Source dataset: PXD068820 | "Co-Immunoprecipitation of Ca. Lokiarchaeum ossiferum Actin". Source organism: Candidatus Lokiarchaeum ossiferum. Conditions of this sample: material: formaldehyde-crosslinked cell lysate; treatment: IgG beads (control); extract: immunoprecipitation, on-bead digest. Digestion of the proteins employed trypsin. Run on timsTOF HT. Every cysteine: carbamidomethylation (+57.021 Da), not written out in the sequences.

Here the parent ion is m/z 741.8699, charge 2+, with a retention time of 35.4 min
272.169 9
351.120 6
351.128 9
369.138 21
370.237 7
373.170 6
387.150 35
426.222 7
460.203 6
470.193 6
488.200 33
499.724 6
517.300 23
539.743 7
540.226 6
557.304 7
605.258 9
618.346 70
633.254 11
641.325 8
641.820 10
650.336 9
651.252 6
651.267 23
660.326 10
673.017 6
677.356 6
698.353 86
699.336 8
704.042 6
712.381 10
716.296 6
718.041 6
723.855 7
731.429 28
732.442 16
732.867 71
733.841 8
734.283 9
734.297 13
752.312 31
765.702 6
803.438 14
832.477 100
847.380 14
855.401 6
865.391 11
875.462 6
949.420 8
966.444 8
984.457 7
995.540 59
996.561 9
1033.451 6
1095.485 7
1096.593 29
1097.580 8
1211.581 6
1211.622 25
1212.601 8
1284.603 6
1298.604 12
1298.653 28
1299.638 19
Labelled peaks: y4+ at 517.300, y5+ at 618.346, y6+ at 731.429, y7+ at 832.477, y8+ at 995.540, y9+ at 1096.593, y10+ at 1211.622, y11+ at 1298.653, y12++ at 698.353, b4+ at 387.150, b5+ at 488.200, b6+ at 651.267, b7+ at 752.312, b8+ at 865.391, b9+ at 966.444, b10+ at 1095.485, y11-NH3++ at 641.325, b4-H2O+ at 369.138, b5-H2O+ at 470.193, b6-H2O+ at 633.254, b7-H2O+ at 734.297, b8-H2O+ at 847.380, a5+ at 460.203, precursor-H2O++ at 732.867
Leading candidate: SPSDTYTITEQIK
Conf.: confident
Modifications: none
Molecular formula: C64H103N15O25
Theoretical neutral mass: 1481.7250 Da
Precursor mass error: +0.2 ppm
Share of listed intensity explained: 70%
Bond coverage: 10 of 12
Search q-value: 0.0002
From protein: DRTGG domain-containing protein (NEF87_001707, A0ABY6HPJ4)
Protein's organism: Candidatus Lokiarchaeum
Measured neutral mass: 1481.725 Da